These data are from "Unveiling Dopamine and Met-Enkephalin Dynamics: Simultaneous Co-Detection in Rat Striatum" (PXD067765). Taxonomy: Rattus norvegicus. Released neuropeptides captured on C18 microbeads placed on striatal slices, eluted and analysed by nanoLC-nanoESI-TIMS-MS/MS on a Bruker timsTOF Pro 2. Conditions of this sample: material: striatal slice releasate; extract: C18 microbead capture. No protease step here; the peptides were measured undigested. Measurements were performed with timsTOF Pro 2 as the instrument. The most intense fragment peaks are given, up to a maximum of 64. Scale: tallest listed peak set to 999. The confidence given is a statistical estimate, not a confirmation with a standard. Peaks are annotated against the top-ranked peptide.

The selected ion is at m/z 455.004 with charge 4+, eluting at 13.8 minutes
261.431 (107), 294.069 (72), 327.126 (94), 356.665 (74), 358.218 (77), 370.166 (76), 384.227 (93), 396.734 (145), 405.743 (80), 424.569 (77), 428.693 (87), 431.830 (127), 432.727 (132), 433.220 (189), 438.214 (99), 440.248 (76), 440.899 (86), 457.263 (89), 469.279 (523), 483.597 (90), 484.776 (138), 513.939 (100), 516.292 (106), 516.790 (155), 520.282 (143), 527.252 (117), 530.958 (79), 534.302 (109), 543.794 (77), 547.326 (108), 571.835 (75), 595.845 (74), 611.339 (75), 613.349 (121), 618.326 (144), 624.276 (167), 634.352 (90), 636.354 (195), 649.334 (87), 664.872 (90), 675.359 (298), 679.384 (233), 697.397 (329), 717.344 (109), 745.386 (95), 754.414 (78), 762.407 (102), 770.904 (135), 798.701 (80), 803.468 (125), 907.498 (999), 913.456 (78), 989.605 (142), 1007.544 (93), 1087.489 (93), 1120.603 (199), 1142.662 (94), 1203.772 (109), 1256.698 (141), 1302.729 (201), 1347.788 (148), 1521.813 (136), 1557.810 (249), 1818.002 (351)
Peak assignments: y6 675.359 | y7 803.468 | y9 1007.544 | y10 1120.603 | y11^2+ 618.326 | b4 469.279 | b6 697.397 | b7^2+ 405.743 | b10 1142.662 | b10^2+ 571.835 | b11^2+ 636.354 | b11^3+ 424.569 | b12^2+ 664.872 | b14 1557.810 | b6-H2O 679.384 | b7-H2O^2+ 396.734 | b14-NH3^2+ 770.904
Match: SRPKLDLGFKEGQTIK (confidence 99%)
Observed mass: 1815.987 Da
Order taken from the database: S1-K4, G8-F9, Q13-T14, I15-K16